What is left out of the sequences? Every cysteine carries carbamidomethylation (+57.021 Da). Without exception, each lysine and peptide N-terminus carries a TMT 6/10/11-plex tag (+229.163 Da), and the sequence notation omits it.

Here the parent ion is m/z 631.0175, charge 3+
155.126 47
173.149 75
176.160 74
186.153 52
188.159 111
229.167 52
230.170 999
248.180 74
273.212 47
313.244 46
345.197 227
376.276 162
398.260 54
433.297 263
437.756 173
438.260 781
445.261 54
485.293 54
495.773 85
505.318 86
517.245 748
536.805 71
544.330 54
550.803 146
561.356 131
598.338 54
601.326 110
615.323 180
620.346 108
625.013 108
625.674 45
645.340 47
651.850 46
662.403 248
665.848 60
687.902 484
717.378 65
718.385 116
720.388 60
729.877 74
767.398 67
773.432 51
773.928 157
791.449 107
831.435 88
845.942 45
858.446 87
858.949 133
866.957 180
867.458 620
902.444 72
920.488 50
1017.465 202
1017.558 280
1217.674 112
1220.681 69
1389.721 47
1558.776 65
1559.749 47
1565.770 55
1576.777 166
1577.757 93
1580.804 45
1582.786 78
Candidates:
1. DGDKPEETQGK (99%)
PTMs: only the fixed ones | Mass error: +0.2 ppm | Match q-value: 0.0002 | Species: Homo sapiens | Residues the ladder does not order: G2-D3
Assignments: 376.276 -> y_1, 433.297 -> y_2, 561.356 -> y_3, 662.403 -> y_4, 791.449 -> y_5, 920.488 -> y_6, 687.902 -> y_8²⁺, 773.928 -> y_10²⁺, 345.197 -> b_1, 517.245 -> b_3, 437.756 -> b_4²⁺, 550.803 -> b_6²⁺, 615.323 -> b_7²⁺, 665.848 -> b_8²⁺, 729.877 -> b_9²⁺, 544.330 -> y_3-NH3, 773.432 -> y_5-H2O, 625.013 -> prec-H2O³⁺, 230.170 -> intact tag

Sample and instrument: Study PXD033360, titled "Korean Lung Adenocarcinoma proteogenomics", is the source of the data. Organism of origin: Homo sapiens. Sample conditions: material: lung tissue; clinical group: never-smoker lung adenocarcinoma without EGFR or ALK alteration; extract: tryptic peptides, high-pH reversed-phase fraction, global proteome; fraction: 17. Digestion protease: trypsin. Instrument: Q Exactive (fragmentation by HCD).